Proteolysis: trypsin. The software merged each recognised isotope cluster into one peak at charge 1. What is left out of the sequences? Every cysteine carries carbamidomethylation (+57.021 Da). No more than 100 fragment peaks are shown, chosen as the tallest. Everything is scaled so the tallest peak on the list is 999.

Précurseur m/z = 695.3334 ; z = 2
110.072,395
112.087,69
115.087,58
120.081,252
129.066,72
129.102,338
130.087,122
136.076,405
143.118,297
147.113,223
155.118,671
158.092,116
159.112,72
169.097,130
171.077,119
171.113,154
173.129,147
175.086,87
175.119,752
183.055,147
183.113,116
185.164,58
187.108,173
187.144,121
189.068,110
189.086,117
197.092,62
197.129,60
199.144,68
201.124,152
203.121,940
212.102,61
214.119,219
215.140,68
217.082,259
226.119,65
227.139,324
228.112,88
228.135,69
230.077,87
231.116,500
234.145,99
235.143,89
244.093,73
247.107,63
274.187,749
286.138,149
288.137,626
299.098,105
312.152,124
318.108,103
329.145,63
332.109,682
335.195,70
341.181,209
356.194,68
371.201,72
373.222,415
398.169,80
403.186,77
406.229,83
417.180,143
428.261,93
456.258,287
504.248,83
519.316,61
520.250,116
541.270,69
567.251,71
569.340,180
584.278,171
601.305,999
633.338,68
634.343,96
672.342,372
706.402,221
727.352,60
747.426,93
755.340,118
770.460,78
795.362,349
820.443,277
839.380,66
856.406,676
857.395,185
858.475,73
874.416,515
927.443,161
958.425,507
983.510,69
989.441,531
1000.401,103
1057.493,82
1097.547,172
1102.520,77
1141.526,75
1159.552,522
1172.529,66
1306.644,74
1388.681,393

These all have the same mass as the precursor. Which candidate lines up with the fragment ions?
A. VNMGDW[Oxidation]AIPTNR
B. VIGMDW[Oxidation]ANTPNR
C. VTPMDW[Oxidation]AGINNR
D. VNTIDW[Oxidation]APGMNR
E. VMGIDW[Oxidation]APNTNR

E
Looking at matched b and y ions, we get 2 for A, 5 for B, 2 for C, 2 for D and 10 for E.

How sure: 90%
Peak assignments: 175.119 y1 +R | 504.248 y4 +NTN | 601.305 y5 +P | 672.342 y6 +A | 874.416 y7 +W[Oxidation] | 989.441 y8 +D | 1102.520 y9 +I | 1159.552 y10 +G | 231.116 b2 +VM | 288.137 b3 +G | 158.092 y1-17 | 584.278 y5-17 | 856.406 y7-18 | 857.395 y7-17 | 203.121 a2 | 286.138 GID internal | 417.180 MGID internal | 112.087 Imm-R-17